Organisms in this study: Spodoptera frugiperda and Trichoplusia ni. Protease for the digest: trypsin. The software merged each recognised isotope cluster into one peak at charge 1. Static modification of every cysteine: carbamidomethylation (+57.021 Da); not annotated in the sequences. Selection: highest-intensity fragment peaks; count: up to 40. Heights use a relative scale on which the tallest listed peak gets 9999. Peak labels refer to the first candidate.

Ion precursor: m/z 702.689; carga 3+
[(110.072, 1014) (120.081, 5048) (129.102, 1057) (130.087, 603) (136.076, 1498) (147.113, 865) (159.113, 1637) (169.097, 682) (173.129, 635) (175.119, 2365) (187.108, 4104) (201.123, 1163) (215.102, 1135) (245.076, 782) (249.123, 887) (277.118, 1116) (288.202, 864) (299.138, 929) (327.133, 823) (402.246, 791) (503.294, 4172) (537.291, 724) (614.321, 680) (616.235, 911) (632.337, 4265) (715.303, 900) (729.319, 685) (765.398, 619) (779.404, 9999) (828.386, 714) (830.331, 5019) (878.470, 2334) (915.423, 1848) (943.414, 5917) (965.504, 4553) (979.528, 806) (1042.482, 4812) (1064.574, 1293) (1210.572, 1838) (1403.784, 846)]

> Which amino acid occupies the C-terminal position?
R (arginine).

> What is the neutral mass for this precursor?
2105.045 Da, calculated as (m/z − 1.00728) × 3.

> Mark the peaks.
779.404 [y6]; 943.414 [b8]; 120.081 [imm F]; 830.331 [b7]; 1042.482 [b9]; 965.504 [y8]; 632.337 [y5]; 503.294 [y4]; 187.108 [a2]; 175.119 [y1]; 878.470 [y7]; 915.423 [a8]; 1210.572 [b11-H2O]; 1064.574 [y9]; 201.123 [int VT]; 215.102 [b2]; 277.118 [int FE]; 110.072 [imm H]; 715.303 [b6]; 249.123 [int TF]; 288.202 [y2]; 402.246 [y3]; 614.321 [y5-H2O]; 173.129 [int VT-CO]

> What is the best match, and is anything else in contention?
DVTFDHDIVVSVFETNIR - 99%